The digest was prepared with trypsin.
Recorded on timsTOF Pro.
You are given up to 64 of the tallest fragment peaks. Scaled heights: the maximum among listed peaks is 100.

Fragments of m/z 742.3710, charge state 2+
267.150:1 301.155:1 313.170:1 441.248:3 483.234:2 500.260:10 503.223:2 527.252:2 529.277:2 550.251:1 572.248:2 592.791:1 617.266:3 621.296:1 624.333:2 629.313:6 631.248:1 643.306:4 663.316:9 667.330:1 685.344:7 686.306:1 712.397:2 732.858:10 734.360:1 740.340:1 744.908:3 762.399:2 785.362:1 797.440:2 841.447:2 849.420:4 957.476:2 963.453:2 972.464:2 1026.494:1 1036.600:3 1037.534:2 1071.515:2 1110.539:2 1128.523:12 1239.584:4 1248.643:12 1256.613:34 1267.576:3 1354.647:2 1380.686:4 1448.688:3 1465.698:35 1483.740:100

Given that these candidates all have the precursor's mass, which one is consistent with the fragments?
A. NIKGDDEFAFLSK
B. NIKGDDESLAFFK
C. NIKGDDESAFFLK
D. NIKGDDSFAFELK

B, peptide NIKGDDESLAFFK. Match counts for b and y ions: 7 for A, 9 for B, 7 for C and 6 for D.

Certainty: 99%
Identified fragments: 441.248 y3; 527.252 y9-H2O++; 643.306 b6; 685.344 y12++; 712.397 y6; 841.447 y7; 972.464 b9; 1071.515 y9; 1128.523 y10; 1239.584 y11-NH3; 1256.613 y11; 1483.740 prec
Likely interfering peptide: QPFFNSVYPNNR (2+, m/z 741.86): 500.260 y4; 849.420 y7; 1110.539 y9; 1354.647 y11